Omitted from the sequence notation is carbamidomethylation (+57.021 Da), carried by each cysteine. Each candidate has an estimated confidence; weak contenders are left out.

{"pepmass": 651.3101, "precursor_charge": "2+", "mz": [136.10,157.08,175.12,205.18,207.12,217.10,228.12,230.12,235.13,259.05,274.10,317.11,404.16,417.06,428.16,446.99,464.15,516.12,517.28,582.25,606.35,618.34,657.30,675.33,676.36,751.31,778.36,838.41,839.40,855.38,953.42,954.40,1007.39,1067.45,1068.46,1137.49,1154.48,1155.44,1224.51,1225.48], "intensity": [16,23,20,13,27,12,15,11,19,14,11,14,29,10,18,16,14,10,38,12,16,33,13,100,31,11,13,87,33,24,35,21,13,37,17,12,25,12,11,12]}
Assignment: FSNDYGTLTQR 0.99
Precursor mass error: +0.7 ppm
Intensity explained: 75%
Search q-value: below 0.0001
Annotated peaks:
- y1, 175.12
- y3, 404.16
- y4, 517.28
- y5, 618.34
- y6, 675.33
- y7, 838.41
- y8, 953.42
- y9, 1067.45
- y10, 1154.48
- b2, 235.13
- b4, 464.15
- y1-H2O, 157.08
- y6-H2O, 657.30
- y10-NH3, 1137.49
- b2-H2O, 217.10
- b4-NH3, 446.99
- a2, 207.12
- Imm-Y, 136.10
- y6+i, 676.36
- y7+i, 839.40
- y8+i, 954.40
- y9+i, 1068.46
- y10+i, 1155.44

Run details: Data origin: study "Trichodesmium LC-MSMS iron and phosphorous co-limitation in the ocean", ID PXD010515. Species sampled: Trichodesmium erythraeum IMS101. Sample details: strain: IMS101. The digestion used trypsin. Instrument | Orbitrap Fusion. The fragment scans are low resolution (about ±0.5 m/z).